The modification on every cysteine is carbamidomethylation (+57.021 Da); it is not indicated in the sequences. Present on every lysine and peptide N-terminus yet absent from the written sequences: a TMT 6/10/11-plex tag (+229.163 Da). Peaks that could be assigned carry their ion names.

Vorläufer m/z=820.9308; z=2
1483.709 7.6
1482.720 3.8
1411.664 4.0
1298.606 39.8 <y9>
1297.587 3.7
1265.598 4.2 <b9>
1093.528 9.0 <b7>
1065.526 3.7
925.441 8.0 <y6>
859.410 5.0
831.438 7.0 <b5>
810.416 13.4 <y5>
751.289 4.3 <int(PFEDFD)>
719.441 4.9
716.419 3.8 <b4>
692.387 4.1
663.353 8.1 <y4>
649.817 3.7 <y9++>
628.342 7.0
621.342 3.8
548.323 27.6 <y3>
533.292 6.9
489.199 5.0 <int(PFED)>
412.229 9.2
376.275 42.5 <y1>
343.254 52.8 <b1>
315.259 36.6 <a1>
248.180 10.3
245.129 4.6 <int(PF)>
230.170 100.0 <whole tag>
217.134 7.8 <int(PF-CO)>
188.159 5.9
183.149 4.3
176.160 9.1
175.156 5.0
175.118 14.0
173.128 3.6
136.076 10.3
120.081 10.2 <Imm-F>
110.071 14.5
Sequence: LPFEDFDGDK
Confidence: firm
Not ruled out: none found
Modified residues: only the fixed ones | Chemical formula: C70[13C]8H115N13[15N]2O23 | Calculated monoisotopic mass: 1639.8499 Da | Precursor mass error: -1.8 ppm | Share of listed intensity explained: 73% | Bond coverage: 6 of 9 | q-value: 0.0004 | Organism: Gallus gallus | Measured neutral mass: 1639.847 Da

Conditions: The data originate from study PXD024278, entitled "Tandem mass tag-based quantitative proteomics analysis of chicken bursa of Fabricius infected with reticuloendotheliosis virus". Species: Gallus gallus. Experimental condition: strain: specific-pathogen-free chicken; material: bursa of Fabricius; fraction: 5. The sample was digested using trypsin. For these measurements the instrument was Q Exactive Plus and fragmentation was done by HCD.